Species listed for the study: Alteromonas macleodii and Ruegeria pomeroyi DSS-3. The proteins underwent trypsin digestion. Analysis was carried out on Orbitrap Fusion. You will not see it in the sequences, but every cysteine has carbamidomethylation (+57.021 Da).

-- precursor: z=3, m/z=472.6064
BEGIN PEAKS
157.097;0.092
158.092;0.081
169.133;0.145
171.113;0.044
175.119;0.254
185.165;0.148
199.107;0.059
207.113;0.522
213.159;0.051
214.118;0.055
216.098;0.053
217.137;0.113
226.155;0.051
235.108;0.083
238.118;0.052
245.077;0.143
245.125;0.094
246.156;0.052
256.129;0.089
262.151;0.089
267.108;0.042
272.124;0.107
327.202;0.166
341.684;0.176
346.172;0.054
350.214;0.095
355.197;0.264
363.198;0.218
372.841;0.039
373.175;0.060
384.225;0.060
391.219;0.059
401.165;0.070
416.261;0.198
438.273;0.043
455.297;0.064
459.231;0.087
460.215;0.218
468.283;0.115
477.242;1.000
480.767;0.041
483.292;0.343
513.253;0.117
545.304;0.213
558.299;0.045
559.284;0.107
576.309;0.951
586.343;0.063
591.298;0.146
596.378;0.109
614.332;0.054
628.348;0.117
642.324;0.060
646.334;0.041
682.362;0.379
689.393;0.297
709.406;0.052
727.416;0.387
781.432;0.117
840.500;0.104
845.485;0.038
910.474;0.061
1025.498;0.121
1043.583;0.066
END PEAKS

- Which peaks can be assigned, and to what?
    157.097 internal GV
  158.092 y1-17
  171.113 internal PT-28
  175.119 y1
  185.165 internal VI-28
  199.107 internal PT
  213.159 internal VI
  214.118 internal VN
  216.098 internal NT
  217.137 a2
  226.155 internal KP
  238.118 internal PTG-18
  245.125 y2-17
  256.129 internal PTG
  262.151 y2
  327.202 internal KPT
  346.172 y3-17
  355.197 internal PTGV
  363.198 y3
  384.225 internal KPTG
  459.231 y4-18
  460.215 y4-17
  468.283 internal PTGVI
  477.242 y4
  558.299 y5-18
  559.284 y5-17
  576.309 y5
  586.343 y11^2
  628.348 b6
  689.393 y6
  709.406 b7-18
  727.416 b7
  840.500 b8
  845.485 y8
  1043.583 y10

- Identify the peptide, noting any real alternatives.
  LMKPTGVIVNTSR [firm]
Probably mixed in: AYGVDEVHEGIAR [z=3] - b2 235.108, y2 246.156, y4 416.261, y5 545.304, y6 682.362, y7 781.432, y8 910.474, y9 1025.498